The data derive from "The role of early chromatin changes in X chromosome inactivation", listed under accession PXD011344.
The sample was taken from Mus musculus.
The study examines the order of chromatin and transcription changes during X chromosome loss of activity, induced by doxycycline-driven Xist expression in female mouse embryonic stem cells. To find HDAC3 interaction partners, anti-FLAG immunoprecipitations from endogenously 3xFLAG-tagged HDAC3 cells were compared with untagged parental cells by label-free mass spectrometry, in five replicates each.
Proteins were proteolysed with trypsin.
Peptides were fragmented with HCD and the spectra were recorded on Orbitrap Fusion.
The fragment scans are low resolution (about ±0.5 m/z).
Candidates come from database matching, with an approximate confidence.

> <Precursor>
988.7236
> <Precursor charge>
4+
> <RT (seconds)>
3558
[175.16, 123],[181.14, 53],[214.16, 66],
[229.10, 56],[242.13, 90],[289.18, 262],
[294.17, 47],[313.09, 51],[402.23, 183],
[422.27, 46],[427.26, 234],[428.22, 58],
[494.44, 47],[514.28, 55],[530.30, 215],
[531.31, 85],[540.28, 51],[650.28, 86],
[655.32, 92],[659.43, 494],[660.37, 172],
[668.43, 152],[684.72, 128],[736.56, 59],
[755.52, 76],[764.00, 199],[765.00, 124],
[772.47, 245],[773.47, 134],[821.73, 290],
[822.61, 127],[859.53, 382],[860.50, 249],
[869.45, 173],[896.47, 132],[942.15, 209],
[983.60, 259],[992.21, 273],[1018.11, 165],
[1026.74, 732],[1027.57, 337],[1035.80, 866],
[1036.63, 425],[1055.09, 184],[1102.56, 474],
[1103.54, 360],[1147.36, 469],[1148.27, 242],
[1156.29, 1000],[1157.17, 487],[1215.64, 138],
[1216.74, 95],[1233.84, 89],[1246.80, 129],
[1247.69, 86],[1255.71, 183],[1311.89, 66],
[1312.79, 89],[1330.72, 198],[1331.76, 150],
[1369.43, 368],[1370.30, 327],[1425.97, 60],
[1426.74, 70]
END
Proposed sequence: FQDDRVTNGVHQEPNTGSSPGSPTLDIDQSIEQLNR
Assignment confidence: 0.90
Molecular formula: C164H259N51O63
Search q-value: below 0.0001
From protein: Tensin-3 (Tns3, Q5SSZ5)
Neutral mass: 3950.865 Da
Residues whose order the peaks leave open: F1-E13, P14-N15, T16-S18, P20-S22, P23-L25
Peak annotations: [(175.16, "y1"), (289.18, "y2"), (402.23, "y3"), (494.44, "y8(2+)"), (530.30, "y4"), (531.31, "y4 iso1"), (659.43, "y5"), (660.37, "y5 iso1"), (755.52, "y6-NH3"), (764.00, "b13(2+)"), (772.47, "y6"), (773.47, "y6 iso1"), (821.73, "y14(2+)"), (859.53, "y7"), (860.50, "y7 iso1"), (869.45, "b15(2+)"), (942.15, "y17(2+)"), (992.21, "b18(2+)"), (1026.74, "b19-H2O(2+)"), (1035.80, "b19(2+)"), (1102.56, "y9"), (1103.54, "y9 iso1"), (1156.29, "b22(2+)"), (1215.64, "y10"), (1216.74, "y10 iso1"), (1311.89, "b25(2+)"), (1330.72, "y11"), (1331.76, "y11 iso1"), (1369.43, "b26(2+)"), (1425.97, "b27(2+)"), (1426.74, "y12-NH3")]